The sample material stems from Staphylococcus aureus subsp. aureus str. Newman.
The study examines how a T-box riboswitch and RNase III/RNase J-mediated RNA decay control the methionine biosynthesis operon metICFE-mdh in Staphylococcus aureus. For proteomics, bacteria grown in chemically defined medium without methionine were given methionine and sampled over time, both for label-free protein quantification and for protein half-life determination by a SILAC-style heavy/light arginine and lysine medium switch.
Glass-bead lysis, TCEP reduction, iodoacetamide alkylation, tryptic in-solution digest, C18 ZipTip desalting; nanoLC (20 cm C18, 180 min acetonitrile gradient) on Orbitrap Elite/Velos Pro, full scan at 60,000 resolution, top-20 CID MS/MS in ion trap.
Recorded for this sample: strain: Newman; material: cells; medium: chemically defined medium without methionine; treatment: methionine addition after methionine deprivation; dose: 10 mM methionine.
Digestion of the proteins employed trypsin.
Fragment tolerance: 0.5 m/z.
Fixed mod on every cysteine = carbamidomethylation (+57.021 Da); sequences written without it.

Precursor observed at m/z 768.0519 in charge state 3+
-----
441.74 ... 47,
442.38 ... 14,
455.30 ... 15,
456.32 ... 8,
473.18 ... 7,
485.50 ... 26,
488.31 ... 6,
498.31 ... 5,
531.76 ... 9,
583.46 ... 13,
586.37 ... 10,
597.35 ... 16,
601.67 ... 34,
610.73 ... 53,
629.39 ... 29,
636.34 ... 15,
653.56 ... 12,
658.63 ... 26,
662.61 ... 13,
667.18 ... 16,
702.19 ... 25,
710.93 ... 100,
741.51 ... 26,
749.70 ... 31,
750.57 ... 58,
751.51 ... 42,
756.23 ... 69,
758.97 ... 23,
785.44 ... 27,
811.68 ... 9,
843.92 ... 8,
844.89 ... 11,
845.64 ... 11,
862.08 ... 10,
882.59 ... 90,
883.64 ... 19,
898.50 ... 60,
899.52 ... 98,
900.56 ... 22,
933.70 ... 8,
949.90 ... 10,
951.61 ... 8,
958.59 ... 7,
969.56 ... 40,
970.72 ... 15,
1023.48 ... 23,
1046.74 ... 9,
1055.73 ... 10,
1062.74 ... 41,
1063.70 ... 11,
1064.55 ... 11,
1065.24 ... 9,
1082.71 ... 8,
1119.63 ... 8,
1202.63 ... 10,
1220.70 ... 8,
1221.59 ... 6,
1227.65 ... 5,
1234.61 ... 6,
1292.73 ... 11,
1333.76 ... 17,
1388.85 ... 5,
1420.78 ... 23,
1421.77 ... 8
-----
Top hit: unassigned
Observed mass: 2301.134 Da